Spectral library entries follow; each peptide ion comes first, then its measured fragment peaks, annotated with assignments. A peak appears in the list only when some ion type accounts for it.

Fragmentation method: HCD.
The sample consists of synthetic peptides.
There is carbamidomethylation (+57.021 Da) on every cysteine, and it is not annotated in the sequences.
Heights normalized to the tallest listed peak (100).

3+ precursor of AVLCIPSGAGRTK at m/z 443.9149
129.102 4% (y1-H2O)
130.086 1% (y1-NH3)
133.043 2% (immonium C(cam))
143.118 71% (a2)
147.113 3% (y1)
171.113 33% (b2)
183.150 2% (internal-IP-CO)
185.092 1% (internal-PS)
185.165 3% (internal-VL-CO)
211.144 1% (internal-IP)
213.160 2% (internal-VL)
246.127 29% (internal-LC-CO)
274.122 66% (internal-LC)
284.197 4% (b3)
295.175 2% (y6++)
338.690 2% (y7++)
373.190 2% (internal-VLC)
378.211 3% (y8-H2O++)
387.215 88% (y8++)
420.237 1% (y12+++)
434.755 3% (y9-H2O++)
461.288 4% (y4)
514.769 2% (y10-H2O++)
515.262 2% (y10-NH3++)
523.775 30% (y10++)
532.321 2% (y5)
557.313 2% (b5)
571.315 4% (y11-H2O++)
580.317 57% (y11++)
589.342 10% (y6)
629.850 2% (y12++)
676.374 12% (y7)
755.418 5% (y8-H2O)
773.427 100% (y8)
886.511 9% (y9)
Estimated confidence: 0.99

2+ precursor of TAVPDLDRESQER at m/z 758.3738
173.091 24% (b2)
175.119 38% (y1)
244.165 11% (a3)
272.160 11% (b3)
402.702 55% (y6++)
516.758 100% (y8++)
519.250 17% (y4)
614.282 38% (y10-NH3++)
622.795 53% (y10++)
648.296 8% (y5)
672.321 8% (y11++)
749.371 56% (precursor-H2O++)
804.393 20% (y6)
997.492 12% (b9)
1015.474 8% (y8-NH3)
1227.564 43% (y10-NH3)
1244.596 7% (y10)
1341.620 21% (b12)
Estimated confidence: 0.99